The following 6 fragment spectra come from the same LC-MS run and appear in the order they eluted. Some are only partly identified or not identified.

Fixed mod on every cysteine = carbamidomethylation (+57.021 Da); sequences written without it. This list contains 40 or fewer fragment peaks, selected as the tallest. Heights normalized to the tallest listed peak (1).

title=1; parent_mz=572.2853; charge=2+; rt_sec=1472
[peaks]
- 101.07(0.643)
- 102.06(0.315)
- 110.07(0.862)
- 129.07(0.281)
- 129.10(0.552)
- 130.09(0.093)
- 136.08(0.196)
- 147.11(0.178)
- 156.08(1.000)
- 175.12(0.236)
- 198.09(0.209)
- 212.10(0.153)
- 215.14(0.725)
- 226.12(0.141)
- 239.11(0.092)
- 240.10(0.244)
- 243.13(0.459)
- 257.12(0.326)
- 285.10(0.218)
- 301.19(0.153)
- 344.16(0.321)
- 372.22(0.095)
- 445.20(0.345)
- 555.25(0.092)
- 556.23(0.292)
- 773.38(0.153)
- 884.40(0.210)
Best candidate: LEQSIQTSTH, strong, 95%
Theoretical neutral mass: 1142.5568 Da
Peak labels:
y_1: 156.08
y_2: 257.12
y_3: 344.16
y_4: 445.20
y_7: 773.38
b_2: 243.13
y_2-H2O: 239.11
y_5-H2O: 555.25
y_5-NH3: 556.23
y_8-NH3: 884.40
a_2: 215.14
imm(Q): 101.07
imm(E): 102.06
imm(H): 110.07

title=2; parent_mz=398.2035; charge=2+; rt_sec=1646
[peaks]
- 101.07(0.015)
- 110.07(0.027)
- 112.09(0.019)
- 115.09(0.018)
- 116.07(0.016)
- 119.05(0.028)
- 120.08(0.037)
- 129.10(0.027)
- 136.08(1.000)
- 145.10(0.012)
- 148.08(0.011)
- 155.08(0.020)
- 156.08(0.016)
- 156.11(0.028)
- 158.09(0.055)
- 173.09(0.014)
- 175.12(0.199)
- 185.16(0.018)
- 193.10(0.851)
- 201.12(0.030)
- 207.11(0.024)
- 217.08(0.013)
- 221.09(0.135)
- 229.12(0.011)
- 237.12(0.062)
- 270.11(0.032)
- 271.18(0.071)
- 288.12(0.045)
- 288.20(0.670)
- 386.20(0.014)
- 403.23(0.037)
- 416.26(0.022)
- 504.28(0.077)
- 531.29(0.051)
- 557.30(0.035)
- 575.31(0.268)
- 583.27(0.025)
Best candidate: no reliable match

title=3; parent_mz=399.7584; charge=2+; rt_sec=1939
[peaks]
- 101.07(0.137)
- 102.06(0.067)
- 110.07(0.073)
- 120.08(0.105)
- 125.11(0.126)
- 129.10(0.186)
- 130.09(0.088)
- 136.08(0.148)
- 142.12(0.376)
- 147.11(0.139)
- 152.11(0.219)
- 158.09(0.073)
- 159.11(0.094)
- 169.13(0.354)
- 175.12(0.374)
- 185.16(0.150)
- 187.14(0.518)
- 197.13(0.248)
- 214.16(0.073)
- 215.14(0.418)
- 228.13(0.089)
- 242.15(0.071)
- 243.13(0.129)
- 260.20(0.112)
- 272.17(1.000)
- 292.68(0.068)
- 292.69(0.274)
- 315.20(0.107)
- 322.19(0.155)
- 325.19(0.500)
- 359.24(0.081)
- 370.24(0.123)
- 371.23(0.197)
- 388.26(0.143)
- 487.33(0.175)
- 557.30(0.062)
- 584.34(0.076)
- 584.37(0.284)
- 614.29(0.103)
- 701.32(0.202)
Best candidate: LTPVQLK, strong, 95%
Theoretical neutral mass: 797.5011 Da
Peak labels:
y_1: 147.11
y_2: 260.20
y_3: 388.26
y_4: 487.33
y_5: 584.37
y_5²⁺: 292.69
b_2: 215.14
y_1-H2O: 129.10
y_1-NH3: 130.09
y_3-H2O: 370.24
y_3-NH3: 371.23
b_2-H2O: 197.13
a_2: 187.14
internal PVQ: 325.19
imm(Q): 101.07

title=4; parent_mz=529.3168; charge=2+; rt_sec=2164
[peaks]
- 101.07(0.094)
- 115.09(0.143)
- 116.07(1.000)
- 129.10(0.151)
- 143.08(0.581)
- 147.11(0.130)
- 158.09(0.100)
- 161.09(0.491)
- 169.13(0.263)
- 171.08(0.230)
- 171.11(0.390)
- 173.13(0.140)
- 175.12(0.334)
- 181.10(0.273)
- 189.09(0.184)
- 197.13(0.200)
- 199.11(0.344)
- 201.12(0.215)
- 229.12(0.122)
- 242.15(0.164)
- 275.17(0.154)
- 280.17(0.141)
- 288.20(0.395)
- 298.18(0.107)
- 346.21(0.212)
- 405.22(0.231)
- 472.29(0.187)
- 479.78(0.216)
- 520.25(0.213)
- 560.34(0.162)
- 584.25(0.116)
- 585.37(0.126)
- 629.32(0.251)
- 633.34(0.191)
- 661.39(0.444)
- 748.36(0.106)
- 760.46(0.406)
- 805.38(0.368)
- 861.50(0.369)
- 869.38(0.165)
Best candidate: VPTVTTIAGAK, very strong, 99%
Theoretical neutral mass: 1056.6179 Da; Species: Synechococcus elongatus
Peak labels:
y_1: 147.11
y_3: 275.17
y_4: 346.21
y_6: 560.34
y_7: 661.39
y_8: 760.46
y_9: 861.50
y_10²⁺: 479.78
b_2: 197.13
b_3: 298.18
y_1-H2O: 129.10
y_2-NH3: 201.12
b_3-H2O: 280.17
a_2: 169.13
internal IAG: 242.15

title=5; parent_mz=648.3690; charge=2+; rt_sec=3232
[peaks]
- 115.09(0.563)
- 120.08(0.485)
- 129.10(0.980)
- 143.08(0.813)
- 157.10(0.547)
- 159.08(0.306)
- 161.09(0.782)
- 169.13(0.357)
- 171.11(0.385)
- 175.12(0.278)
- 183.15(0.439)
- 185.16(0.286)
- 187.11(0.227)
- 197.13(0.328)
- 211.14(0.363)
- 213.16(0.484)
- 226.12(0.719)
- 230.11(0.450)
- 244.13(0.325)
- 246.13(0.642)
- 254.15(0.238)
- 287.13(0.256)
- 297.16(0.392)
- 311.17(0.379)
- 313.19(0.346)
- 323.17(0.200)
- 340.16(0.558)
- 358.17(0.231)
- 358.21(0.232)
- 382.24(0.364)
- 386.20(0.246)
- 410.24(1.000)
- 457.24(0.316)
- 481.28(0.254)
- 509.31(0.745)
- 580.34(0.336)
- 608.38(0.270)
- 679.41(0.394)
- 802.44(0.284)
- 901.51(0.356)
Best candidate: unassigned

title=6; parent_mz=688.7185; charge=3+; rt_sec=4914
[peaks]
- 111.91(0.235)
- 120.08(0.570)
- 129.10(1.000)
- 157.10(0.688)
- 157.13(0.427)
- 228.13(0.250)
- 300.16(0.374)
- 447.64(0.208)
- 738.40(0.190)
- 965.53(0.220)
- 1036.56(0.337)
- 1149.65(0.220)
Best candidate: GVAIDALQFLANLALNQHR, strong, 90%
Theoretical neutral mass: 2063.1276 Da; Species: Synechococcus elongatus
Peak labels:
y_6: 738.40
y_8: 965.53
y_9: 1036.56
y_10: 1149.65
b_2: 157.10
b_3: 228.13
a_2: 129.10
internal AID: 300.16
imm(F): 120.08

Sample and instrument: Taxonomy: Synechococcus elongatus PCC 7942 = FACHB-805. The sample: strain: PCC 7942; material: isolated thylakoid membranes; genotype: wild type; medium: BG11; treatment: growth light (40 µmol photons m-2 s-1); time: 14 days. The protease here was trypsin. What were the spectra measured on? Q Exactive.